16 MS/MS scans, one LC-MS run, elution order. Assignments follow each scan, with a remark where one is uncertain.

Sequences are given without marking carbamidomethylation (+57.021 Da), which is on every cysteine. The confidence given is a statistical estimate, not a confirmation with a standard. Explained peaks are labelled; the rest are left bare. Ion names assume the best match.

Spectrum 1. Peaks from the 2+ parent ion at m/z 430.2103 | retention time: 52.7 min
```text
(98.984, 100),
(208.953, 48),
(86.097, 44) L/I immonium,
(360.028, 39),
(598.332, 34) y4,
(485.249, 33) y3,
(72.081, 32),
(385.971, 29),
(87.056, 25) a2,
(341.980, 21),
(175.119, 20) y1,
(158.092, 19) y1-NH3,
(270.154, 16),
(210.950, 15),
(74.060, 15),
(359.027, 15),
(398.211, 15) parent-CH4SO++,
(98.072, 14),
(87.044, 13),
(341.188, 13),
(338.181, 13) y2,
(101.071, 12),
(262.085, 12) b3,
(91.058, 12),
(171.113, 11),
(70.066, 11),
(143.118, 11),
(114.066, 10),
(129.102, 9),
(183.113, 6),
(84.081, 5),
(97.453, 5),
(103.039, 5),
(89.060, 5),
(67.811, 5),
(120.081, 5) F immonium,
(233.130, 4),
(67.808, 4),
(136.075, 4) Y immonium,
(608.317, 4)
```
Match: GGM[Oxidation]IFYR
Confidence: 99%
Competing matches: n/a
Elemental formula: C39H58N10O10S
Explained intensity: 31%
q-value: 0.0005
Protein match: Serine hydroxymethyltransferase (CHLRE_09g411900v5, A8J4R9)
Position in protein: 285-291
Protein's organism: Chlamydomonas reinhardtii
Residues the ladder does not order: G1-M3

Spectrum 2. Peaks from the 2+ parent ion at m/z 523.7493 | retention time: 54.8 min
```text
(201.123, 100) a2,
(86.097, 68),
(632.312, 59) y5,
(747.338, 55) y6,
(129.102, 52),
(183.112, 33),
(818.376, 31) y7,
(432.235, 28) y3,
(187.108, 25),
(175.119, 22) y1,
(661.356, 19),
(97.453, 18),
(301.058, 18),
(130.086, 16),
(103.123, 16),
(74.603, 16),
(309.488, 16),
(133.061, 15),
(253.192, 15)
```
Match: EVADAEAWR
Confidence: 99%
Competing matches: n/a
Elemental formula: C45H67N13O16
Explained intensity: 47%
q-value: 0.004
Protein match: Protein kinase domain-containing protein (CHLRE_03g204300v5, A0A2K3DZ53)
Position in protein: 263-271
Protein's organism: Chlamydomonas reinhardtii
Residues the ladder does not order: E1-V2, A5-E6, A7-W8

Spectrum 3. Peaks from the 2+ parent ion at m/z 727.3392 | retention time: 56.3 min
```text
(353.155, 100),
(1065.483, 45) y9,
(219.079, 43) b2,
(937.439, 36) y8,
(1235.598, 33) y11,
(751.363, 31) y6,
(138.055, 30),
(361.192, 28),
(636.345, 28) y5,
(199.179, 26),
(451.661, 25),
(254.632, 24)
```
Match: AM[Oxidation]GIQADDGQIYR
Confidence: 90%
Competing matches: n/a
Elemental formula: C60H96N18O22S
Explained intensity: 48%
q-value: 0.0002
Protein match: Dihydrodipicolinate reductase N-terminal domain-containing protein (CHLRE_16g656300v5, A8J8G6)
Position in protein: 179-191
Protein's organism: Chlamydomonas reinhardtii
Residues the ladder does not order: A1-M2, G3-I4, A6-D7, G9-R13

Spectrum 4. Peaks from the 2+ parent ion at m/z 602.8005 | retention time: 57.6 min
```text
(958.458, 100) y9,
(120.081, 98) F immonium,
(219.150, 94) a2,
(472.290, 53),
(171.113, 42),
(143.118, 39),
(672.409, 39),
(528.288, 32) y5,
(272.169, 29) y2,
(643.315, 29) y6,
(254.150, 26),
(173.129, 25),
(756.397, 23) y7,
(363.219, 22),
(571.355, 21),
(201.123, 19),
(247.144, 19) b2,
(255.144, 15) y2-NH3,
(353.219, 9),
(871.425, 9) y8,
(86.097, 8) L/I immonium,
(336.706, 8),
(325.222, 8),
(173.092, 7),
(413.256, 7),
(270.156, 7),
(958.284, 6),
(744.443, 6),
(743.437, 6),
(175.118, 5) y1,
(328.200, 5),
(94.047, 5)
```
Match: FVSDIDNAAPR
Confidence: 99%
Competing matches: n/a
Elemental formula: C52H81N15O18
Explained intensity: 56%
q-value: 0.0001
Protein match: diaminopimelate epimerase (CHLRE_05g237400v5, A0A2K3DT07)
Position in protein: 118-128
Protein's organism: Chlamydomonas reinhardtii
Residues the ladder does not order: F1-V2, N7-A9

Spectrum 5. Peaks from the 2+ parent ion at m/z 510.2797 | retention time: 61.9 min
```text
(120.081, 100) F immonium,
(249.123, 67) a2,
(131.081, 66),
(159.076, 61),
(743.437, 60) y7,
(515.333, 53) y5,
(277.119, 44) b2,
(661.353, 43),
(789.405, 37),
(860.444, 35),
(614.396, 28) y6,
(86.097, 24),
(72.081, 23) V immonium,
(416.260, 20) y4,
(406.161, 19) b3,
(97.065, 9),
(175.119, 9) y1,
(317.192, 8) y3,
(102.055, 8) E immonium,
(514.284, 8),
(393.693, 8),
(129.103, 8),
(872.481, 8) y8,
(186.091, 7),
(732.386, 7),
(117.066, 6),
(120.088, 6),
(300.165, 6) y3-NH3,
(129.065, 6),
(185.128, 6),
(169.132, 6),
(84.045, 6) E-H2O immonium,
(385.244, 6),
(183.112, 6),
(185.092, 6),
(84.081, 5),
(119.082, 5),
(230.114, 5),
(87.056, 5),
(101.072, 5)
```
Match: FEEVVVAAR
Confidence: 99%
Competing matches: n/a
Elemental formula: C46H74N12O14
Explained intensity: 54%
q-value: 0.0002
Protein match: hydroxymethylglutaryl-CoA lyase (CHLRE_12g485550v5, A0A2K3D1S8)
Position in protein: 164-172
Protein's organism: Chlamydomonas reinhardtii
Residues the ladder does not order: none

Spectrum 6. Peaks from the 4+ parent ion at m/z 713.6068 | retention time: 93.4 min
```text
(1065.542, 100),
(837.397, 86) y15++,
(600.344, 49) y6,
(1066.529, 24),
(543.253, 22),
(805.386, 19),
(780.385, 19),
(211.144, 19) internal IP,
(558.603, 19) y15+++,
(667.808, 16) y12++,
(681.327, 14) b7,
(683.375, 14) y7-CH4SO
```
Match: ATAQTHAVGLDIPIEADTYHM[Oxidation]GPGTLR
Confidence: 60%
Competing matches: n/a

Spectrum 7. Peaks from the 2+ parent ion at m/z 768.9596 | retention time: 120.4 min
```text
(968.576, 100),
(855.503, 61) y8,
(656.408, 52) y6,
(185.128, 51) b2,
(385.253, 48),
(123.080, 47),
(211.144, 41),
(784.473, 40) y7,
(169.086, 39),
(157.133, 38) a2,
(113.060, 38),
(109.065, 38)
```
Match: ALVDGLLAQPGLTLR
Confidence: 90%
Competing matches: n/a
Elemental formula: C69H121N19O20
Explained intensity: 41%
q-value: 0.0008
Protein match: Uncharacterized protein (CHLRE_07g315300v5, A8I693)
Position in protein: 123-137
Protein's organism: Chlamydomonas reinhardtii
Residues the ladder does not order: A1-L2, V3-L7, P10-R15

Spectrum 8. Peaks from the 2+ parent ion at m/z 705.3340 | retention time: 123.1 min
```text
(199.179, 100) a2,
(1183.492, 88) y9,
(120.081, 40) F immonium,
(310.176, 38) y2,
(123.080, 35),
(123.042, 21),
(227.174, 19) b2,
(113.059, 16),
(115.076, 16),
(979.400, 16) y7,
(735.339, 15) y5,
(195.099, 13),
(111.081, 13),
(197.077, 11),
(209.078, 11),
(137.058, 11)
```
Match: LLGFEDFYDYK
Confidence: 90%
Competing matches: n/a
Elemental formula: C69H92N12O20
Explained intensity: 68%
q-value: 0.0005
Protein match: Peptidase M3A/M3B catalytic domain-containing protein (CHLRE_01g023350v5, A0A2K3E673)
Position in protein: 226-236
Protein's organism: Chlamydomonas reinhardtii
Residues the ladder does not order: G3-F4, E5-D6, F7-D9, Y10-K11

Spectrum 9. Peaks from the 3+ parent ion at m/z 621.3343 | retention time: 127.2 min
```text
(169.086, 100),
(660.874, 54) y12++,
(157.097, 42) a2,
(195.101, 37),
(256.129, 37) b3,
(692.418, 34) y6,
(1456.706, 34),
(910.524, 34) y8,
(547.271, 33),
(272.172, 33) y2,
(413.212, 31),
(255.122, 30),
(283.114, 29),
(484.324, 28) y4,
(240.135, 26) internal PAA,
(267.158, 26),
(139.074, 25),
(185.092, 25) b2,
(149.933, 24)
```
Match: SPAAAGSPLAEFAAHVLPR
Confidence: 90%
Competing matches: n/a
Elemental formula: C84H132N24O24
Explained intensity: 46%
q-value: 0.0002
Protein match: SET domain-containing protein (CHLRE_08g367350v5, A0A2K3DGZ7)
Position in protein: 179-197
Protein's organism: Chlamydomonas reinhardtii
Residues the ladder does not order: S1-P2, A4-S7, P8-E11, F12-A13, A14-H15, V16-L17, P18-R19

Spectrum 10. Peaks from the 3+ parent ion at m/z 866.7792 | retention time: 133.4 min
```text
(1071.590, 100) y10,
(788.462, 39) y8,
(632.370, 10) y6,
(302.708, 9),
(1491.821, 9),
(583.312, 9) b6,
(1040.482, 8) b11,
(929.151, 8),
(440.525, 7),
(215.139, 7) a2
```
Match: LEAPATLDGGDVQIM[Oxidation]PWGVLVGTSR
Confidence: 60%
Competing matches: n/a

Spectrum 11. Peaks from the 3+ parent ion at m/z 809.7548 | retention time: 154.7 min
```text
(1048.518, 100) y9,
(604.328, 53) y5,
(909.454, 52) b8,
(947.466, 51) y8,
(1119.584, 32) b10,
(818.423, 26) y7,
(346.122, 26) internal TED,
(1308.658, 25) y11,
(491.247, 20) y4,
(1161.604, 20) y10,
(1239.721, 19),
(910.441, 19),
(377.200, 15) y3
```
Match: LGVQNSYFPLFITEDVLNTEK
Confidence: 90%
Competing matches: n/a
Elemental formula: C112H171N25O35
Explained intensity: 92%
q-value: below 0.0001
Protein match: proline--tRNA ligase (CHLRE_10g429100v5, A0A2K3D9Q8)
Position in protein: 116-136
Protein's organism: Chlamydomonas reinhardtii
Residues the ladder does not order: L1-F8, P9-L10, D15-V16, T19-K21

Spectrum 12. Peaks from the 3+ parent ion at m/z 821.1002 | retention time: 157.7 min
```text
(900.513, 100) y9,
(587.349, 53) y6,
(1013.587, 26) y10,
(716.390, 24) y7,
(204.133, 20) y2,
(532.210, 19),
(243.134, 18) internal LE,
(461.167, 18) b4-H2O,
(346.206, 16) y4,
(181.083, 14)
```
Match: EEYGAVGSTALLEQLALELQAAGK
Confidence: 90%
Competing matches: n/a
Elemental formula: C108H177N27O38
Explained intensity: 89%
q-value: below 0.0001
Residues the ladder does not order: E1-Q14, A16-L17, L19-Q20, G23-K24

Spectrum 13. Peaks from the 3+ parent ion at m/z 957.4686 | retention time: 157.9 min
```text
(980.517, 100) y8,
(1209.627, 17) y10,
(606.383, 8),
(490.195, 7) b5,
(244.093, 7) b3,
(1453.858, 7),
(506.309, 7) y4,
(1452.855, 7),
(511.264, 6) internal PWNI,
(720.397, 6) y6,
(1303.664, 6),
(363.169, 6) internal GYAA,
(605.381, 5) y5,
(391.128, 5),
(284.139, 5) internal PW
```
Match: GGEVM[Oxidation]PWNIIADGYAATQPYDVFALR
Confidence: 90%
Competing matches: n/a
Elemental formula: C131H192N32O39S
Explained intensity: 84%
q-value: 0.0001
Protein match: Peptidase M3A/M3B catalytic domain-containing protein (CHLRE_01g023350v5, A0A2K3E673)
Position in protein: 438-463
Protein's organism: Chlamydomonas reinhardtii
Residues the ladder does not order: G1-E3, V4-M5, P6-A16, T17-Q18, P19-Y20, F23-R26

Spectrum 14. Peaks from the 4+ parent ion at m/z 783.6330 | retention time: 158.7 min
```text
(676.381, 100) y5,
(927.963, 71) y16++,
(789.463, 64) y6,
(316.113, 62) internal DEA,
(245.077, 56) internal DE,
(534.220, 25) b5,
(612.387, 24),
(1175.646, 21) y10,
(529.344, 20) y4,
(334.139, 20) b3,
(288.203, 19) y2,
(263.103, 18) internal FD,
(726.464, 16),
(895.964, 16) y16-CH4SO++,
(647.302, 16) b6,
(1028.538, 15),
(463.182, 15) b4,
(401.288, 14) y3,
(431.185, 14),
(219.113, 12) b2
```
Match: AFDEAISDLDSLGEDSYKDSALIM[Oxidation]QLLR
Confidence: 90%
Competing matches: n/a
Elemental formula: C135H215N33O50S
Explained intensity: 89%
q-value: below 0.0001
Protein match: 14-3-3-like protein (erb14, Q7X7A7)
Position in protein: 202-229
Protein's organism: Chlamydomonas reinhardtii
Residues the ladder does not order: A1-F2, S7-L12, G13-K18, D19-L22, L27-R28

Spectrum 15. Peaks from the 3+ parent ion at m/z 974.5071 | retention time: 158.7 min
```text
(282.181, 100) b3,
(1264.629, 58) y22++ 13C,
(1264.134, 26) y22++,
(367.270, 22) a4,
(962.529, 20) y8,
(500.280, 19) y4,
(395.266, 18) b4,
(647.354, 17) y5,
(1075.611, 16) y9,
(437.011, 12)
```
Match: LPALPGEYPTIADWANHLTTIFPEVR
Confidence: 60%
Competing matches: n/a

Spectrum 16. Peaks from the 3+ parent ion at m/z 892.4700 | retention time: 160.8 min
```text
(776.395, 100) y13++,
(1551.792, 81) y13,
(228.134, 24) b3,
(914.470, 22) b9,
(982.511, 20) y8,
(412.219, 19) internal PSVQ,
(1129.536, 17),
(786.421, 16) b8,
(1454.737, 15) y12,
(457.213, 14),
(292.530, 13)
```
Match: GAVQFPSVQPLPPDFLTTLEDYIK
Confidence: 90%
Competing matches: n/a
Elemental formula: C126H191N27O37
Explained intensity: 87%
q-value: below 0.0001
Protein match: ENTH domain-containing protein (CHLRE_09g393136v5, A0A2K3DEC1)
Position in protein: 291-314
Protein's organism: Chlamydomonas reinhardtii
Residues the ladder does not order: G1-V3, Q4-V8, P10-L11, P13-L16, T17-K24

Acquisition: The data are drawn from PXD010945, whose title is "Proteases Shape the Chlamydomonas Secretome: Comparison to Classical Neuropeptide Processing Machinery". The analysed material came from Chlamydomonas reinhardtii. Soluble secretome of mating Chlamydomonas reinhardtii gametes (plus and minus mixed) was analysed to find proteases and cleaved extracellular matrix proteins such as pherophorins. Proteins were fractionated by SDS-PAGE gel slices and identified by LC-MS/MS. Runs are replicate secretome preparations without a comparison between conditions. Conditions of this sample: material: soluble secretome of mating gametes; extract: SDS-PAGE gel slice, tryptic digest. Proteins were proteolysed with trypsin. Instrument = Orbitrap Fusion.